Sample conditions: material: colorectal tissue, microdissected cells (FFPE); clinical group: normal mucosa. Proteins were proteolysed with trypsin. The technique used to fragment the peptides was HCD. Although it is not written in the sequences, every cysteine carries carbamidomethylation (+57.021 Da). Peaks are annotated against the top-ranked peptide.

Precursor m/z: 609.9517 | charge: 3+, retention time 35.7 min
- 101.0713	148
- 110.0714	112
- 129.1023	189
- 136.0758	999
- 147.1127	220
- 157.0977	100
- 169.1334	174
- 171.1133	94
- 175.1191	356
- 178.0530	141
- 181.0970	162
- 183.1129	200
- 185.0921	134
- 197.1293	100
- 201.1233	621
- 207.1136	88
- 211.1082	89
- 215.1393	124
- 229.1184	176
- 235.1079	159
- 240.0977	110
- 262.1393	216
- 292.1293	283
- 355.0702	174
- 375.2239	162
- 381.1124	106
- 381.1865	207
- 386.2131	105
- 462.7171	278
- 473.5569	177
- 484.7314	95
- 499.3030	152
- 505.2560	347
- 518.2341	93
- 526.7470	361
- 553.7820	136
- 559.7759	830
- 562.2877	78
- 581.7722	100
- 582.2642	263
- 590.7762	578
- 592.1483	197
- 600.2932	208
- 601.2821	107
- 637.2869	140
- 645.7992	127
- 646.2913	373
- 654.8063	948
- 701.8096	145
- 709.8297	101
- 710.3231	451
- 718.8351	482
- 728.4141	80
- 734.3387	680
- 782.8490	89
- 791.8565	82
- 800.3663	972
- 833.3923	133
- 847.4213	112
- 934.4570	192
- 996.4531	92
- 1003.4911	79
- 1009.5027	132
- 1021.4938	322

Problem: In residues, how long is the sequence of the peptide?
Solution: It has 16 residues.

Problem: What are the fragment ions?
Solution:
175.12: y1
381.19: y8²⁺
462.72: y9²⁺
526.75: y10²⁺
590.78: y11²⁺
654.81: y12²⁺
718.84: y13²⁺
800.37: y14²⁺
229.12: b2
518.23: y10-NH3²⁺
581.77: y11-H2O²⁺
582.26: y11-NH3²⁺
645.80: y12-H2O²⁺
646.29: y12-NH3²⁺
709.83: y13-H2O²⁺
710.32: y13-NH3²⁺
791.86: y14-NH3²⁺
211.11: b2-H2O
201.12: a2
292.13: int(YQ)
101.07: imm. Q
136.08: imm. Y

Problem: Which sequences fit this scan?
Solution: EVYQQQQYGSGGRGN[Deamidated]R
Match confidence: almost certain, 99%
Other contenders: none

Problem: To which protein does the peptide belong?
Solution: Heterogeneous nuclear ribonucleoprotein A/B (HNRNPAB, Q99729), residues 233 to 248.